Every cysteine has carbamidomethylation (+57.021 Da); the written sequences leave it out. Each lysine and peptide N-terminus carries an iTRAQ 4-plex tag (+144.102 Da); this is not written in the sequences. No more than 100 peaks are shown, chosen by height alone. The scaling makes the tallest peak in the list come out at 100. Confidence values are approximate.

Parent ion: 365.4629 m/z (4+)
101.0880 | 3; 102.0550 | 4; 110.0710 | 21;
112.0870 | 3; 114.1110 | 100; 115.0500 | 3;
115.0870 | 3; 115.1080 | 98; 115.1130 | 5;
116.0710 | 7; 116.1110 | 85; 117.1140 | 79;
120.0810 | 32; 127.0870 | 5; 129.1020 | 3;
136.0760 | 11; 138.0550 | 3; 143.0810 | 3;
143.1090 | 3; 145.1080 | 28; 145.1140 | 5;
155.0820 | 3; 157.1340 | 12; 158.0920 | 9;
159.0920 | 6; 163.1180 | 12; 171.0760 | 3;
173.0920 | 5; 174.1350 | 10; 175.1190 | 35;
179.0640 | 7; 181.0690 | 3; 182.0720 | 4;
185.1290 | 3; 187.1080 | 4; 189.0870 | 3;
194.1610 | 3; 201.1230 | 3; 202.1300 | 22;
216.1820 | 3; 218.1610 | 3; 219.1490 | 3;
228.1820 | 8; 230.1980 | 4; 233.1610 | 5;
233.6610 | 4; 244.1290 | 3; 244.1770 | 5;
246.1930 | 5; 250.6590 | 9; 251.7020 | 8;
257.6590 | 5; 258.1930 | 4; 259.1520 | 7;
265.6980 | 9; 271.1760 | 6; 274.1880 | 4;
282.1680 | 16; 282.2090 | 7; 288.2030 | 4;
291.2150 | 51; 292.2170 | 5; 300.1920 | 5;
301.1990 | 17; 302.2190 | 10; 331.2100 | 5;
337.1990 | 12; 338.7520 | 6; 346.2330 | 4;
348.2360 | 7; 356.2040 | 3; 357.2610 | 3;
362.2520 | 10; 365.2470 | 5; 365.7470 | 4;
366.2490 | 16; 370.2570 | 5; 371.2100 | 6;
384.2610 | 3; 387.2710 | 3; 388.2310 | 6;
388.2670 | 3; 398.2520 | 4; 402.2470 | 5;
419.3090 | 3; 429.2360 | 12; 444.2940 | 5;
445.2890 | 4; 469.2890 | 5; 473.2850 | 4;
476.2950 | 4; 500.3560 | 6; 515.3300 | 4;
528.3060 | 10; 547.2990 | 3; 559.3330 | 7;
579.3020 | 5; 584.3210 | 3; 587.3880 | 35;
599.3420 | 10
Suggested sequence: HFVALSTNT(-18.01)AK
Match confidence: strong
Formula: C61[13C]6H107N17[15N]2O17; Calculated monoisotopic mass: 1457.8234 Da; Precursor error: -0.6 ppm; Backbone bonds with an ion: 8 of 10; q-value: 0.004; Residues the ladder does not order: L5-T7
Peak annotations: 291.2150 y1 +K | 362.2520 y2 +A | 445.2890 y3 +T(-18.01) | 559.3330 y4 +N | 282.1680 b1 +H | 429.2360 b2 +F | 528.3060 b3 +V | 599.3420 b4 +A | 274.1880 y1-NH3 | 110.0710 H immonium | 120.0810 F immonium | 145.1080 tag ion | 114.1110 reporter | 115.1080 reporter | 115.1130 reporter | 116.1110 reporter | 117.1140 reporter | 292.2170 y1 iso1

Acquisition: Sampled organism(s): Mus musculus. The digesting enzyme was trypsin. Data acquired on Q Exactive.